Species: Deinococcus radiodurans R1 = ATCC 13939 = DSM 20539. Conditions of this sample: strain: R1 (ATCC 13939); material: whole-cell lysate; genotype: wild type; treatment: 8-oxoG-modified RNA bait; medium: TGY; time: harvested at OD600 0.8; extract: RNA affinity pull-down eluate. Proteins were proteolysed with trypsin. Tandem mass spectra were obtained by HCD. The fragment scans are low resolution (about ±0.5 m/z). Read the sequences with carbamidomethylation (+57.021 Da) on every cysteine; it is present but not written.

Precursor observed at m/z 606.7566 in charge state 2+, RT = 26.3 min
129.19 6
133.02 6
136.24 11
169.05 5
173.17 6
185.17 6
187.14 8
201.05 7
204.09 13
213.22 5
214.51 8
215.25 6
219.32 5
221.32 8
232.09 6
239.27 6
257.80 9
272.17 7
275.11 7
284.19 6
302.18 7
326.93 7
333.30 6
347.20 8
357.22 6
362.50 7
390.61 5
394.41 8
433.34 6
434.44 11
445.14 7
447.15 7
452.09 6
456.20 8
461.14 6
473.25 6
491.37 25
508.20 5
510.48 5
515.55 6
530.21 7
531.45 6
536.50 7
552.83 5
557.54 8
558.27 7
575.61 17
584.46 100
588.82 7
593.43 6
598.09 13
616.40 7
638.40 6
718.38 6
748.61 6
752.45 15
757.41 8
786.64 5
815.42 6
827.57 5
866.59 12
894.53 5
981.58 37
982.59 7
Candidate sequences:
1) CADNNFGTGTR (confident, 99%)
Modifications: only the fixed ones | Theoretical neutral mass: 1211.4989 Da | Precursor error: -0.2 ppm | Intensity explained: 27% | Backbone bonds with an ion: 7 of 10 | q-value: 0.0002 | From protein: Outer membrane protein SlpA (slpA, Q9RRB6) | Protein's organism: Deinococcus radiodurans | Residues the ladder does not order: C1-A2, G9-R11
Ions assigned:
m/z 333.30: y3
m/z 434.44: y4
m/z 491.37: y5
m/z 638.40: y6
m/z 752.45: y7
m/z 866.59: y8
m/z 981.58: y9
m/z 347.20: b3
m/z 558.27: b5-NH3
m/z 204.09: a2
m/z 433.34: a4
m/z 598.09: precursor-H2O(2+)
m/z 982.59: y9 isotope